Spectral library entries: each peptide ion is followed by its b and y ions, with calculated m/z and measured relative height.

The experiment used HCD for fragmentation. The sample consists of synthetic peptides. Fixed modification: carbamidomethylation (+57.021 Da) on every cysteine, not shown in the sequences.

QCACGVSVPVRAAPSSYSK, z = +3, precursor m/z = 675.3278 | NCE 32
147.113 17 y1
199.108 5 y3++
234.145 34 y2
289.096 22 b2
360.134 20 b3
397.208 8 y3
483.754 2 y9++
484.240 7 y4
571.272 3 y5
581.814 55 y11++
631.349 18 y12++
668.325 17 y6
674.865 100 y13++
724.399 17 y14++
739.362 4 y7
752.910 90 y15++
810.399 2 y8
814.388 4 b16++
832.925 47 y16++
868.443 44 y17++
939.435 3 b18++
948.459 9 y18++
1162.621 21 y11
1261.690 3 y12
1348.722 5 y13

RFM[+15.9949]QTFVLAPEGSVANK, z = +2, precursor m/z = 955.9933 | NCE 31
147.113 11 y1
261.156 35 y2
332.193 35 y3
431.261 11 y4
518.293 5 y5
520.273 7 b8++
555.792 5 b9++
575.315 12 y6
801.410 67 y8
827.387 5 b6
872.447 22 y9
926.455 20 b7
985.531 9 y10
1039.539 28 b8
1084.600 4 y11
1110.576 100 b9
1336.672 10 b11
1480.725 3 b13
1579.794 5 b14

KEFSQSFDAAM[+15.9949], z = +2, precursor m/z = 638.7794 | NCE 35
166.053 100 y1
237.090 36 y2
258.145 4 b2
308.127 4 y3
405.213 5 b3
423.154 1 y4
485.219 1 b8++
492.245 2 b4
620.304 5 b5
707.336 5 b6
854.404 2 b7
969.431 13 b8
1040.468 7 b9
1111.505 4 b10

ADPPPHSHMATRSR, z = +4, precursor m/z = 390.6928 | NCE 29
175.119 2 y1
187.071 21 b2
286.817 5 y7+++
295.672 1 y5++
315.828 5 y8+++
361.192 9 y6++
361.514 32 y9+++
393.865 51 y10+++
426.216 94 y11+++
429.722 13 y7++
458.567 12 y12+++
473.238 35 y8++
541.767 39 y9++
590.294 100 y10++
638.820 38 y11++
721.377 1 y6
945.468 1 y8

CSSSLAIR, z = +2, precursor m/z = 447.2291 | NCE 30
175.119 21 y1
236.666 1 y4++
248.070 18 b2
288.203 10 y2
335.102 8 b3
359.240 44 y3
422.134 1 b4
472.324 28 y4
559.356 52 y5
646.388 100 y6
733.420 52 y7